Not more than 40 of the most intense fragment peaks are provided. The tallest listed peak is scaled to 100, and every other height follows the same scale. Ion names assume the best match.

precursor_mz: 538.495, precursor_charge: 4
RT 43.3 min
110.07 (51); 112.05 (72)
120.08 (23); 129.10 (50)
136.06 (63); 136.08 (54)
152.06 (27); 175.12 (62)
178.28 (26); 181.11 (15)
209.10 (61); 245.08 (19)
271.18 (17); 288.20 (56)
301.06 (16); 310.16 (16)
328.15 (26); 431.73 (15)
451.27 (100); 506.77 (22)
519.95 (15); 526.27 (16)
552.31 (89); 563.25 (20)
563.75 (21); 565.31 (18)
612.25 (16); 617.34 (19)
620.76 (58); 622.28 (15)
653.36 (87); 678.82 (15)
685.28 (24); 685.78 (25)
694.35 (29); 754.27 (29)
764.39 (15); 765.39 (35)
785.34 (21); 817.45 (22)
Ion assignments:
imm(H)	110.07
imm(F)	120.08
imm(Y)	136.08
y_1	175.12
a_2	181.11
b_2	209.10
int. ED	245.08
y_2-NH3	271.18
y_2	288.20
b_3-H2O	328.15
y_3	451.27
y_4	552.31
b_9++	563.25
b_9++ isotope	563.75
b_10-NH3++	612.25
b_10++	620.76
y_5	653.36
b_11++	685.28
b_11++ isotope	685.78
y_6-H2O	764.39
Match: HAHKFC[Carbamidomethyl]NTEDEETTYLR - almost certain
Calculated mass: 2149.9487 Da
Share of listed intensity explained: 61%
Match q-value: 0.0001
Species: Mus musculus
Residues the ladder does not order: H1-A2, H3-E9

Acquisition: Sampled organism(s): Mus musculus. The sample was digested using trypsin. The peptide ions were fragmented by HCD; the mass spectrometer was LTQ Orbitrap.